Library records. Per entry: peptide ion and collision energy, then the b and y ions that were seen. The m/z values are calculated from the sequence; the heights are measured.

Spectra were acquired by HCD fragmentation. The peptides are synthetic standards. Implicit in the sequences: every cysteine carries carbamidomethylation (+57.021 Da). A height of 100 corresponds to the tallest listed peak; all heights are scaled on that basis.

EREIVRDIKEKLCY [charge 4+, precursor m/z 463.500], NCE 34
182.0812 16 y1
286.1510 2 b2
342.1118 7 y2
392.2272 7 b6 2+
415.1936 3 b3
420.7178 6 y6 2+
423.5701 2 b10 3+
449.7407 100 b7 2+
455.1959 1 y3
466.2684 4 b11 3+
477.2599 7 y7 2+
503.9631 6 b12 3+
506.2827 5 b8 2+
528.2776 2 b4
557.3066 7 b13 3+
570.3302 4 b9 2+
583.2908 2 y4
627.3461 1 b5
634.8515 2 b10 2+
698.8990 2 b11 2+
712.3334 5 y5
840.4284 3 y6

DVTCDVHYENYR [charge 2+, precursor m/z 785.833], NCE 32
175.1190 13 y1
215.1026 28 b2
316.1503 17 b3
338.1823 8 y2
441.1987 24 y6 2+
452.2252 18 y3
476.1810 9 b4
490.7329 9 y7 2+
548.2463 7 y8 2+
581.2678 30 y4
591.2079 15 b5
628.2617 29 y9 2+
678.7855 71 y10 2+
690.2763 8 b6
728.3197 12 y11 2+
744.3311 84 y5
827.3352 12 b7
881.3900 100 y6
980.4584 33 y7
990.3986 8 b8
1095.4854 38 y8
1119.4412 4 b9
1233.4841 2 b10
1255.5160 35 y9
1356.5637 33 y10

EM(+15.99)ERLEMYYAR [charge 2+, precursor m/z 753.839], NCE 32
175.1190 100 y1
246.1561 11 y2
409.2194 22 y3
551.2791 44 y8 2+
572.2827 22 y4
615.8004 22 y9 2+
689.3181 22 y10 2+
703.3232 33 y5
832.3658 33 y6
945.4499 33 y7
1098.4595 11 b8

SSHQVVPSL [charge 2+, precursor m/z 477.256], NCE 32
110.0706 6 H immonium
132.1019 19 y1
219.1339 20 y2
270.1323 1 b5 2+
312.1302 16 b3
316.1867 78 y3
319.6665 3 b6 2+
368.1928 2 b7 2+
415.2551 2 y4
440.1888 65 b4
539.2573 100 b5
638.3256 63 b6
735.3784 1 b7
822.4105 3 b8

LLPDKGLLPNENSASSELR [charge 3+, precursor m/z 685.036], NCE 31
175.1190 8 y1
227.1754 34 b2
288.2030 21 y2
417.2456 2 y3
504.2776 13 y4
591.3097 51 y5
602.2836 37 y11 2+
624.3715 100 b6
658.8257 4 y12 2+
662.3468 39 y6
737.4556 11 b7
749.3788 39 y7
807.9259 11 y15 2+
850.5397 14 b8
863.4218 34 y8
865.4394 5 y16 2+
913.9658 64 y17 2+
992.4644 16 y9
1106.5072 10 y10
1203.5601 58 y11
1316.6440 7 y12
1429.7281 1 y13

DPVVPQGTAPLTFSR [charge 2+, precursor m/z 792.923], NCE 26
213.0870 2 b2
312.1554 50 b3
411.2238 31 b4
587.8144 49 y11 2+
637.3486 8 y12 2+
720.4039 4 y6
791.4410 2 y7
892.4887 2 y8
949.5101 6 y9
1077.5687 2 y10
1174.6215 100 y11
1273.6899 5 y12

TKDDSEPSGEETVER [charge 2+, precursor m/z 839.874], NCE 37
175.1190 12 y1
230.1499 14 b2
304.1616 3 y2
345.1768 7 b3
403.2299 2 y3
460.2038 6 b4
502.2382 2 y9 2+
504.2776 7 y4
547.2358 3 b5
633.3203 8 y5
676.2784 3 b6
762.3629 2 y6
789.3499 4 y14 2+
819.3843 7 y7
906.4163 9 y8
1003.4691 100 y9
1132.5117 9 y10
1219.5437 20 y11
1334.5707 14 y12
1449.5975 24 y13

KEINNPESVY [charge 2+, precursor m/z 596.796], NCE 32
182.0812 100 y1
281.1496 20 y2
300.1610 6 b5 2+
371.2289 14 b3
594.2770 11 y5
599.3148 59 b5
696.3675 7 b6
825.4101 27 b7
912.4421 52 b8
1011.5106 37 b9

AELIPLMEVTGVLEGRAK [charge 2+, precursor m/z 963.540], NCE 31
147.1128 2 y1
201.0870 36 b2
314.1711 78 b3
427.2551 7 b4
431.2725 7 y4
524.3079 2 b5
560.3151 4 y5
645.3477 5 y12 2+
673.3992 8 y6
701.8898 2 y13 2+
750.4161 55 y14 2+
772.4676 2 y7
806.9582 7 y15 2+
829.4890 11 y8
863.5002 2 y16 2+
930.5367 18 y9
1029.6051 11 y10
1158.6477 14 y11
1289.6882 13 y12
1402.7722 5 y13
1499.8251 100 y14
1612.9091 2 y15

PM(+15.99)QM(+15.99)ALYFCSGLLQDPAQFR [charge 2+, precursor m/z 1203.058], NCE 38
175.1190 7 y1
245.0954 12 b2
322.1874 3 y2
373.1540 11 b3
450.2459 2 y3
520.1894 5 b4
591.2265 5 b5
618.3358 100 y5
704.3106 2 b6
733.3628 3 y6
861.4213 2 y7
974.5054 4 y8
1144.6110 2 y10
1231.6429 4 y11
1391.6736 4 y12
1538.7421 3 y13
1701.8053 2 y14

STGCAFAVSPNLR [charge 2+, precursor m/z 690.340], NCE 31
175.1190 9 y1
189.0870 11 b2
246.1084 2 b3
288.2030 3 y2
406.1391 8 b4
477.1762 8 b5
499.2987 31 y4
586.3307 93 y5
624.2446 3 b6
685.3992 71 y6
695.2817 4 b7
756.4363 100 y7
794.3502 2 b8
903.5047 88 y8
974.5418 49 y9
1134.5724 6 y10
1191.5939 13 y11

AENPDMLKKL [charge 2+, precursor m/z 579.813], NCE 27
132.1019 8 y1
201.0870 64 b2
260.1969 24 y2
315.1299 29 b3
374.2253 3 y6 2+
388.2918 10 y3
422.7517 21 y7 2+
479.7731 73 y8 2+
501.3759 5 y4
527.2096 4 b5
544.2944 11 y9 2+
632.4164 10 y5
747.4433 11 y6
771.3342 7 b7
844.4961 100 y7
958.5390 39 y8

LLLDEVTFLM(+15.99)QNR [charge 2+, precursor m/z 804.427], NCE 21
175.1190 7 y1
227.1754 32 b2
289.1619 11 y2
340.2595 12 b3
417.2205 18 y3
455.2864 14 b4
564.2559 48 y4
584.3290 19 b5
634.8006 2 y10 2+
677.3399 48 y5
683.3974 42 b6
691.3427 40 y11 2+
747.8847 5 y12 2+
784.4451 19 b7
824.4083 49 y6
925.4560 100 y7
931.5135 21 b8
1024.5244 29 y8
1044.5975 14 b9
1153.5670 13 y9
1191.6329 8 b10
1268.5940 27 y10
1319.6915 3 b11
1381.6780 12 y11
1433.7345 3 b12

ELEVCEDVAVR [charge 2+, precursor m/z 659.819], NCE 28
175.1190 11 y1
243.1339 21 b2
274.1874 6 y2
345.2245 16 y3
372.1765 24 b3
424.7002 15 y7 2+
444.2929 11 y4
471.2449 3 b4
474.2344 9 y8 2+
538.7557 2 y9 2+
559.3198 18 y5
595.2977 1 y10 2+
688.3624 31 y6
848.3931 100 y7
947.4615 46 y8
1076.5040 32 y9